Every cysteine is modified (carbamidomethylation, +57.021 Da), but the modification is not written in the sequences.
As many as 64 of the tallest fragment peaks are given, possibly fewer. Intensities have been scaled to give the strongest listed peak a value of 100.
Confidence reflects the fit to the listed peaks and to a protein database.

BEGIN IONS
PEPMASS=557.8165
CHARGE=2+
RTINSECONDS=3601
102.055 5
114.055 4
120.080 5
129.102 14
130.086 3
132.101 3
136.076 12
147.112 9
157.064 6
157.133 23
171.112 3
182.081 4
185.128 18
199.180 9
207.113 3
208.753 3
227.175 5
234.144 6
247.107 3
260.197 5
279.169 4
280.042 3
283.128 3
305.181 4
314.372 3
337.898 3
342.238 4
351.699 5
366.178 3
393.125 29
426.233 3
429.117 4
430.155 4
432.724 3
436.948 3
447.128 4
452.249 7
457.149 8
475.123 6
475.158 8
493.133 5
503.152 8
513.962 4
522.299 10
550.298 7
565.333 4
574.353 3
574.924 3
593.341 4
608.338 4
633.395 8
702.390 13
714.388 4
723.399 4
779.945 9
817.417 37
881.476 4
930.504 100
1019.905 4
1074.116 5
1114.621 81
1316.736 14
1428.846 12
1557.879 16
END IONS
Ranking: {"AIIDHIFASK": "99%"}
Mods: none; Calculated mass: 1113.6182 Da; Mass error: +0.2 ppm; Matched intensity: 58%; Bonds covered: 9 of 9; Organism: Homo sapiens; Measured neutral mass: 1113.618 Da; Stretches of unproven order: none
Fragment assignments: 120.080 -> imm F, 129.102 -> y1-H2O+, 130.086 -> y1-NH3+, 147.112 -> y1+, 157.133 -> a2+, 185.128 -> b2+, 199.180 -> internal-II-CO, 227.175 -> internal-II, 234.144 -> y2+, 305.181 -> y3+, 351.699 -> y6++, 366.178 -> internal-IDH, 452.249 -> y4+, 522.299 -> y9++, 550.298 -> b5+, 565.333 -> y5+, 702.390 -> y6+, 817.417 -> y7+, 930.504 -> y8+, 1114.621 -> prec+

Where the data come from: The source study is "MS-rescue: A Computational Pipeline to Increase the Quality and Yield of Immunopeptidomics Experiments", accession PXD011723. Sample origin: Homo sapiens. Protease digestion: not performed. The spectra were recorded on Orbitrap Fusion Lumos.